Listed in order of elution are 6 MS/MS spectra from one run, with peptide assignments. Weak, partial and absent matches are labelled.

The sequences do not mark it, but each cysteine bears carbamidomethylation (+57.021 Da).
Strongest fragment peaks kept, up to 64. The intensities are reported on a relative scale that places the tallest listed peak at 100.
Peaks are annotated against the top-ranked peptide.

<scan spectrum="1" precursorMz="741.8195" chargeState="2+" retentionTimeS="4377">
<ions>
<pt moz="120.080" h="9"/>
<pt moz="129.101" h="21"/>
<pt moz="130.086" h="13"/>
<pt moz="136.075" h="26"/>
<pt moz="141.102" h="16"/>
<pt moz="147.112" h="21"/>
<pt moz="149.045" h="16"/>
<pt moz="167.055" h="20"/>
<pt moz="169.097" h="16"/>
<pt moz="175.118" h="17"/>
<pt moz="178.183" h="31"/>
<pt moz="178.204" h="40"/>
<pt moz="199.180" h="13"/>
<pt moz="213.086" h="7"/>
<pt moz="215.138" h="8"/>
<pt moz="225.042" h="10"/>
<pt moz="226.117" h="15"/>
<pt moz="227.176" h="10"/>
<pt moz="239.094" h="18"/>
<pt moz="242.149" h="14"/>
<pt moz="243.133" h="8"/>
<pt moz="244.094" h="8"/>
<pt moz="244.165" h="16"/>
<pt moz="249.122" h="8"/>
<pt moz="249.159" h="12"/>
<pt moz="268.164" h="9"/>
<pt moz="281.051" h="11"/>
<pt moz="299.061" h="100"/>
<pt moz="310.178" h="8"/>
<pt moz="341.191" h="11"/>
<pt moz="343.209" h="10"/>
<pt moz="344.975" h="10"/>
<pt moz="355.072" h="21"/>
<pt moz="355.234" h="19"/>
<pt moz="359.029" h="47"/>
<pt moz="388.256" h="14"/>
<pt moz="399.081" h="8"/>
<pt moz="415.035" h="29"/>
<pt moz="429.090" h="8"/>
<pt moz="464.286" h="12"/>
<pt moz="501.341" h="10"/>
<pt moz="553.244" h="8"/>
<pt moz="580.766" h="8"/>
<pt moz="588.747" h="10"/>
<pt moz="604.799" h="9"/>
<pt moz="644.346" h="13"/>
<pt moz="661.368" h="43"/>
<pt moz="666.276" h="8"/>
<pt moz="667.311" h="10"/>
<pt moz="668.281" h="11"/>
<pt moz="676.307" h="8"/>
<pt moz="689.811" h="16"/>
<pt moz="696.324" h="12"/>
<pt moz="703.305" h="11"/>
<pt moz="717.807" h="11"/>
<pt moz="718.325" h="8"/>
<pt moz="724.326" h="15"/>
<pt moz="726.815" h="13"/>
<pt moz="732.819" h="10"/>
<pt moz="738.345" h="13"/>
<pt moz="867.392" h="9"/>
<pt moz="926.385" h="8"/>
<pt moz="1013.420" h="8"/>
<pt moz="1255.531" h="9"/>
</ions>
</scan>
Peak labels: y1 = 147.112 | y2 = 310.178 | y6 = 667.311 | y7 = 738.345 | y8 = 867.392 | b2 = 169.097 | b3 = 226.117 | y1-H2O = 129.101 | y1-NH3 = 130.086 | a2 = 141.102 | precursor-H2O^2+ = 732.819 | Y immonium = 136.075
Top hit: PAGESSSEAGGENYK
Conf.: 90%
Molecular formula: C60H91N17O27; Calculated monoisotopic mass: 1481.6270 Da; Taxon: Homo sapiens; Precursor neutral mass: 1481.624 Da; Residues whose order the peaks leave open: P1-A2, E4-S7, G10-N13

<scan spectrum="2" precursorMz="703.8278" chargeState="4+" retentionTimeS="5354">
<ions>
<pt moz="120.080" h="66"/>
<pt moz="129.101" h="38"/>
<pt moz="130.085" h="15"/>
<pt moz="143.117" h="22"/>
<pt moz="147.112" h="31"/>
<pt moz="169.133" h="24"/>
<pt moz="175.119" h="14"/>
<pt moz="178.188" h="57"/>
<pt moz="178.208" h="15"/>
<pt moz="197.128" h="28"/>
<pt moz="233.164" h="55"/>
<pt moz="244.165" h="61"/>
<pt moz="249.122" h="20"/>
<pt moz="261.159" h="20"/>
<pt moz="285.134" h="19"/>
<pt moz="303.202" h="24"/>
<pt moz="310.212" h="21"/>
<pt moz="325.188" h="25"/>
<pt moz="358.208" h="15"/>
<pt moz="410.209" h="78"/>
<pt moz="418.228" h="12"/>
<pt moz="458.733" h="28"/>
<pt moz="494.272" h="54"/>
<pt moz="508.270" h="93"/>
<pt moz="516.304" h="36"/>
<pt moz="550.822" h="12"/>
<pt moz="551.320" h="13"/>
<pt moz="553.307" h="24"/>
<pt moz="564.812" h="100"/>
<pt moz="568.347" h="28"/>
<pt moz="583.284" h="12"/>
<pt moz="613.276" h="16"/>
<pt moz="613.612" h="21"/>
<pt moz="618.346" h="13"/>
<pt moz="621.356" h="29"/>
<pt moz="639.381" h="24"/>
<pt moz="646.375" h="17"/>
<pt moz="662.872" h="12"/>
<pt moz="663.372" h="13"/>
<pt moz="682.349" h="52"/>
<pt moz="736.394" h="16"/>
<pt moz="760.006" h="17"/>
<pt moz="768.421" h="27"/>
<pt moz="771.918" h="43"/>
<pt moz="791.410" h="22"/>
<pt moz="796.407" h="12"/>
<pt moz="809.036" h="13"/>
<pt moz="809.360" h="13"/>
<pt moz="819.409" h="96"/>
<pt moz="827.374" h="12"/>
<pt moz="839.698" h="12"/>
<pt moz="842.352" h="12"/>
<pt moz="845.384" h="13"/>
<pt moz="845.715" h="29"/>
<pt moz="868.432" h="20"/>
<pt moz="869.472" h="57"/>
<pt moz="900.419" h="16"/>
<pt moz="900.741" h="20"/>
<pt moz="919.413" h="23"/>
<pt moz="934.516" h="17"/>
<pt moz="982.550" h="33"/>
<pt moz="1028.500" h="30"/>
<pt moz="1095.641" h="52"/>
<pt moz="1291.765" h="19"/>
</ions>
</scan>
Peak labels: y1 = 147.112 | y3 = 303.202 | y4 = 418.228 | y6 = 618.346 | y10 = 1028.500 | y11^2+ = 583.284 | y16^2+ = 827.374 | b2 = 261.159 | y1-H2O = 129.101 | y1-NH3 = 130.085 | y17-H2O^2+ = 919.413 | a2 = 233.164 | F immonium = 120.080
Top hit: LFQFHFHW(ox)GSTNEHGSEHTVDGVK
Conf.: 25%
Alternative assignments: LFQFH(ox)FHWGSTNEHGSEHTVDGVK (confidence 5%); LFQFHFH(ox)WGSTNEHGSEHTVDGVK (confidence 5%)
The doubt is over which residue is modified.
Precursor neutral mass: 2811.282 Da

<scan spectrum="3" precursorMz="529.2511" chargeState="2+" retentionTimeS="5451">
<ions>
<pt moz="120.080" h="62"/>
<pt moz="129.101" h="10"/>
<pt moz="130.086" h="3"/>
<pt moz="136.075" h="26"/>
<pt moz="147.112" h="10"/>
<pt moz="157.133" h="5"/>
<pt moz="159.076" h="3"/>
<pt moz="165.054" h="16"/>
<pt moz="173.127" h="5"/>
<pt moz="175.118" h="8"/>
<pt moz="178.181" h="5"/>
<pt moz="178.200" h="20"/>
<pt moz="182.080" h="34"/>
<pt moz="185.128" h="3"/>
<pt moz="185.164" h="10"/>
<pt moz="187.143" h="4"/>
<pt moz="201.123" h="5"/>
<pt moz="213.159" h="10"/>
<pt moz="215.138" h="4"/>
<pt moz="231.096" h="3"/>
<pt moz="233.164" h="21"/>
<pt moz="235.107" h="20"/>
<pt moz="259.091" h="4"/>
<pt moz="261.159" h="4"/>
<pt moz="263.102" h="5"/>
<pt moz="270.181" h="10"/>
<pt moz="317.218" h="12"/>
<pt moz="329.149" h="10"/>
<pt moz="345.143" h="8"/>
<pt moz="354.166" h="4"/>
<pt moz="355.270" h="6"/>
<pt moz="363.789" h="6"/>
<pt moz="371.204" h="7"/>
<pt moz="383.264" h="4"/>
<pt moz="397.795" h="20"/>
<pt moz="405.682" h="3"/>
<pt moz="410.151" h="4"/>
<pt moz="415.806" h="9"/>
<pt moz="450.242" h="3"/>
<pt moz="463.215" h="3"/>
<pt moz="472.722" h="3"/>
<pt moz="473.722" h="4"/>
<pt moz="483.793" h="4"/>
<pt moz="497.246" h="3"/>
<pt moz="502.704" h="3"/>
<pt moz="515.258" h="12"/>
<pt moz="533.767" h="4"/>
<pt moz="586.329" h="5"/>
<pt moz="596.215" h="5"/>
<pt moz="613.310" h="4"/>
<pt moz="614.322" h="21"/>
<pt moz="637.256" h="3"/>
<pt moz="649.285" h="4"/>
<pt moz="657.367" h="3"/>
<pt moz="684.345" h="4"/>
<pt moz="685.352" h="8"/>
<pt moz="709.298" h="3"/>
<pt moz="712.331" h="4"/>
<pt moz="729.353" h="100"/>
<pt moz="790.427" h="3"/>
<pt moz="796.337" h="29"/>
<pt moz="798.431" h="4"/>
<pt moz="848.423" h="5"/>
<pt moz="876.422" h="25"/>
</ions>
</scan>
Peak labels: y1 = 182.080 | y2 = 329.149 | b3 = 371.204 | b5 = 515.258 | b6 = 614.322 | b7 = 729.353 | b8 = 876.422 | b5-H2O = 497.246 | b7-NH3 = 712.331 | a6 = 586.329 | a8 = 848.423 | int. DF-CO = 235.107 | int. DF = 263.102 | F immonium = 120.080 | Y immonium = 136.075
Top hit: RVDGSVDFY
Conf.: 98%
Molecular formula: C47H68N12O16; Calculated monoisotopic mass: 1056.4876 Da; Taxon: Homo sapiens; Precursor neutral mass: 1056.488 Da; Residues whose order the peaks leave open: R1-D3, G4-S5

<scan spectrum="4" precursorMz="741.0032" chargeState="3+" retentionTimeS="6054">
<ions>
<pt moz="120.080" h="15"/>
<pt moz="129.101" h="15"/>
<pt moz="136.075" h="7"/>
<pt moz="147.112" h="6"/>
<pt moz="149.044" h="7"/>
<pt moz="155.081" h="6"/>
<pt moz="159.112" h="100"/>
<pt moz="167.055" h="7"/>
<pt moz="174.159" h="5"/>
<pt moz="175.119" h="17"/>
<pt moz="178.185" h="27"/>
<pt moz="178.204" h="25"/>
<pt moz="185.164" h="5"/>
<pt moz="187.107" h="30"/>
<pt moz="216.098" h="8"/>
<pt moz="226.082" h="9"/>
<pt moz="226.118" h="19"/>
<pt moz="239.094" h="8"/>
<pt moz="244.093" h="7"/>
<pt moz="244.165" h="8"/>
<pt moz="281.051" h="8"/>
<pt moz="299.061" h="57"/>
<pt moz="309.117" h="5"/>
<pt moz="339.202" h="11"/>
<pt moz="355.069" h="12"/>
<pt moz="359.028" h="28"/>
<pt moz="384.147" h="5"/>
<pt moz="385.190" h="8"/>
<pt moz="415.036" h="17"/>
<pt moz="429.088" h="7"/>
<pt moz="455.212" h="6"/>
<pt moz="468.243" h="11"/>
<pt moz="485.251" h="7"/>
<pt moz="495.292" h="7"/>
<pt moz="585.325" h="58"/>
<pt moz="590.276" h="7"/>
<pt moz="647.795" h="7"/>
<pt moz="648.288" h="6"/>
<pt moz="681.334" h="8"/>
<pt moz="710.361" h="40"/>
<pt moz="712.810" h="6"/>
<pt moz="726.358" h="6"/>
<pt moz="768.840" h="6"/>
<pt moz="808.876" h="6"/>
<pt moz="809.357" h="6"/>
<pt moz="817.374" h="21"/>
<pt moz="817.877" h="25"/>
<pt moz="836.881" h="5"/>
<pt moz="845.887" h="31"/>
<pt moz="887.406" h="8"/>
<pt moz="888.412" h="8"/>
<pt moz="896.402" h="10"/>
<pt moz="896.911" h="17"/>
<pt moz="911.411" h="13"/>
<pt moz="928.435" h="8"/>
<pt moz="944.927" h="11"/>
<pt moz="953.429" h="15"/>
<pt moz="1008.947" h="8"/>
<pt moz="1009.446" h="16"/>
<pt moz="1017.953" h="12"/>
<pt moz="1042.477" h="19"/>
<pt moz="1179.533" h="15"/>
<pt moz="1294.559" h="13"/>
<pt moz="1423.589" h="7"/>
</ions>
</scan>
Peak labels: y1 = 175.119 | y3 = 485.251 | y5 = 710.361 | y6 = 928.435 | y9 = 1294.559 | y9^2+ = 647.795 | y10 = 1423.589 | y11^2+ = 768.840 | y12^2+ = 817.374 | y13^2+ = 845.887 | y14^2+ = 896.402 | y15^2+ = 953.429 | y16^2+ = 1017.953 | b2 = 187.107 | b10 = 1042.477 | b11 = 1179.533 | b11^2+ = 590.276 | y6-NH3 = 911.411 | y12-NH3^2+ = 808.876 | y13-H2O^2+ = 836.881 | y14-H2O^2+ = 887.406 | y15-NH3^2+ = 944.927 | y16-H2O^2+ = 1008.947 | y16-NH3^2+ = 1009.446 | a2 = 159.112 | int. GP = 155.081 | int. NT = 216.098 | int. EN-H2O = 226.082 | int. PQ = 226.118 | int. EN = 244.093 | int. PLED = 455.212 | F immonium = 120.080 | Y immonium = 136.075 | y12^2+ isotope = 817.877 | y14^2+ isotope = 896.911
Top hit: SVENTGPLEDHNW(diox)PQYFR
Conf.: 90%
Molecular formula: C98H137N27O33; Calculated monoisotopic mass: 2219.9872 Da; Taxon: Homo sapiens; Precursor neutral mass: 2219.988 Da; Residues whose order the peaks leave open: S1-V2, P14-Q15, Y16-F17

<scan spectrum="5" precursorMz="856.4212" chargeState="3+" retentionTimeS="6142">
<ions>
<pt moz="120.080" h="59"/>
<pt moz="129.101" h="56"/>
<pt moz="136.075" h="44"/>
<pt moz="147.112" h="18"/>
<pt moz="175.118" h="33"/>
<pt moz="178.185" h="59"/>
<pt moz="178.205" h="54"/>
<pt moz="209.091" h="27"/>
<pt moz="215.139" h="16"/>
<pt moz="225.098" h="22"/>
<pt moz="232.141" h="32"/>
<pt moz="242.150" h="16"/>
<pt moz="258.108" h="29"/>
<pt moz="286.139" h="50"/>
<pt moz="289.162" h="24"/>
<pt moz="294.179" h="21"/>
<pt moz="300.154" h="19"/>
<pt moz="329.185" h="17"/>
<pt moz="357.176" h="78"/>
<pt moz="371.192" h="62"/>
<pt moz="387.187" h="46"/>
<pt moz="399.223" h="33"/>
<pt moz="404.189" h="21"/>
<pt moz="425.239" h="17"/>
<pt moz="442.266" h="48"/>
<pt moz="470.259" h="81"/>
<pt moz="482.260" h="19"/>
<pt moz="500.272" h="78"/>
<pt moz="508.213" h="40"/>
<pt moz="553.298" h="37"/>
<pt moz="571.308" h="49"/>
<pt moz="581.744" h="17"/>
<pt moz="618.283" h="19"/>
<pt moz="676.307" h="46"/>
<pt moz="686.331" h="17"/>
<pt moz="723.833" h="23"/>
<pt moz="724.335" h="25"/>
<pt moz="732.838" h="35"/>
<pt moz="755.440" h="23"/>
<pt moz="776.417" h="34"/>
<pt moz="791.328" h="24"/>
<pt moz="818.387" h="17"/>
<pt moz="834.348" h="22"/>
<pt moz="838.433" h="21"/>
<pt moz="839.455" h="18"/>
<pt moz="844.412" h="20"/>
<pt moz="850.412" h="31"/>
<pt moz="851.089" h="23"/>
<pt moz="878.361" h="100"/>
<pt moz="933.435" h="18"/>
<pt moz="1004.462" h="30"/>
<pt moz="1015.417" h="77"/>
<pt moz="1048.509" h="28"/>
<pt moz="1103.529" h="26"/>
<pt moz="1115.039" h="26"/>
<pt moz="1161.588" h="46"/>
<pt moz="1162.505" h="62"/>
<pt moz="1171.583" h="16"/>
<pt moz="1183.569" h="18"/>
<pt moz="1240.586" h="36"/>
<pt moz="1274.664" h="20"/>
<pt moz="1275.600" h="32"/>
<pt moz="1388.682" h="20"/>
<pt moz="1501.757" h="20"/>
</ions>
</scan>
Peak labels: y1 = 175.118 | y2 = 289.162 | y6 = 676.307 | y7 = 791.328 | y8 = 878.361 | y9 = 1015.417 | y9^2+ = 508.213 | y10 = 1162.505 | y10^2+ = 581.744 | y12 = 1388.682 | y13 = 1501.757 | y15^2+ = 844.412 | y12-NH3^2+ = 686.331 | b2-H2O = 209.091 | b10-H2O = 1048.509 | b11-H2O = 1161.588 | b12-H2O = 1274.664 | precursor-H2O^3+ = 850.412 | int. PIST = 399.223 | F immonium = 120.080
Top hit: EPISTQSHSVLILFHSDNSGENR
Conf.: 90%
Molecular formula: C109H171N33O39; Calculated monoisotopic mass: 2566.2412 Da; Taxon: Homo sapiens; Precursor neutral mass: 2566.242 Da; Residues whose order the peaks leave open: E1-H8, S9-V10, N18-E21

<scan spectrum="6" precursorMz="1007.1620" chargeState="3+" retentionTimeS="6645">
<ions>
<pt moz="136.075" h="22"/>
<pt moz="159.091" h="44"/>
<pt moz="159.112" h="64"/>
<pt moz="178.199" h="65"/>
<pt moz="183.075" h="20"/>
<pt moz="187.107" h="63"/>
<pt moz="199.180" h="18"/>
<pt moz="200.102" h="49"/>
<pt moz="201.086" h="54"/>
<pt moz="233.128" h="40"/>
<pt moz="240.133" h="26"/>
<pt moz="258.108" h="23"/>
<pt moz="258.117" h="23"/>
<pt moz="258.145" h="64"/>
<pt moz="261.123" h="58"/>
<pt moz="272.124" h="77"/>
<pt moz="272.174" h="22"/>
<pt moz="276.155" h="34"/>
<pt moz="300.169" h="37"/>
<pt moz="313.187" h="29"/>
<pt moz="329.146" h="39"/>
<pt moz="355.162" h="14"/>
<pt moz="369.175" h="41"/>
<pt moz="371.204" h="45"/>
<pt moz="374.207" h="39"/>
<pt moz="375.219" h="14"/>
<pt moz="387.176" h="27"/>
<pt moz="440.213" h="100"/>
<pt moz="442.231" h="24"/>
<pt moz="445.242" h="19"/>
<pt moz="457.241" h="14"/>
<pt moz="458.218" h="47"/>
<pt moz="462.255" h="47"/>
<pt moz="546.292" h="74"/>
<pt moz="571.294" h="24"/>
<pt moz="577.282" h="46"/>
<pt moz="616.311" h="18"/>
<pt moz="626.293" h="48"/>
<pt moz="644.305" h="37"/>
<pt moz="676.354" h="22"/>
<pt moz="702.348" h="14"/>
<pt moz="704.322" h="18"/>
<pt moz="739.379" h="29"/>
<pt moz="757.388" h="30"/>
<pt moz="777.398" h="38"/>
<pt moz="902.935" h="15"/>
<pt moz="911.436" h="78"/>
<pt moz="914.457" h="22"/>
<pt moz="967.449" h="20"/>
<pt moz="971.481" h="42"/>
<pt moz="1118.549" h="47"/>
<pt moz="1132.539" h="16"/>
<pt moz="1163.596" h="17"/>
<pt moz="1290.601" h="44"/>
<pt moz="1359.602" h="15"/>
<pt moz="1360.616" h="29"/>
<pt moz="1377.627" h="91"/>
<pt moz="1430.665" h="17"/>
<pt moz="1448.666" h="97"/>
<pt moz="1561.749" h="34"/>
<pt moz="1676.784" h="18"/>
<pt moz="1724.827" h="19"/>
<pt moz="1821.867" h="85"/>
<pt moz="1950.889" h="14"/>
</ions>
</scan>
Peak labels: y2 = 276.155 | y3 = 375.219 | y4 = 462.255 | y5 = 577.282 | y6 = 676.354 | y7 = 777.398 | y8 = 914.457 | y9 = 971.481 | y10 = 1118.549 | y12 = 1290.601 | y13 = 1377.627 | y14 = 1448.666 | y15 = 1561.749 | y16 = 1724.827 | y17 = 1821.867 | y17^2+ = 911.436 | y18 = 1950.889 | b2 = 187.107 | b3 = 258.145 | b5 = 458.218 | b6 = 644.305 | b7 = 757.388 | y13-H2O = 1359.602 | y13-NH3 = 1360.616 | y14-H2O = 1430.665 | y18-NH3^2+ = 967.449 | b3-H2O = 240.133 | b4-H2O = 369.175 | b5-H2O = 440.213 | b6-H2O = 626.293 | b7-H2O = 739.379 | a2 = 159.112 | a6 = 616.311 | int. AE-H2O = 183.075 | int. AQ = 200.102 | int. AE = 201.086 | int. PY-CO = 233.128 | int. QE = 258.108 | int. PY = 261.123 | int. AEA = 272.124 | int. WL-CO = 272.174 | int. WL = 300.169 | int. IAQ = 313.187 | int. AQE = 329.146 | int. QEP = 355.162 | int. PYL = 374.207 | int. IAQE = 442.231 | int. PYLA = 445.242 | Y immonium = 136.075 | W immonium = 159.091
Top hit: SVAEAWLIAQEPYLASGDFGHTVDSVEK
Conf.: 99%
Molecular formula: C136H203N33O45; Calculated monoisotopic mass: 3018.4611 Da; Taxon: Homo sapiens; Precursor neutral mass: 3018.464 Da; Residues whose order the peaks leave open: S1-V2, E4-A5, I8-Q10, G17-D18, E27-K28

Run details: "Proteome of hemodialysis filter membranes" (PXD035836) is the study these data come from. The sample comes from Homo sapiens. Sample details: material: hemodialysis membrane eluate; clinical group: end stage renal disease; treatment: hemodialysis; extract: chaotropic buffer elution; method: Orbitrap Fusion Lumos. Proteins were cut into peptides with trypsin. Note that fragmentation was by HCD.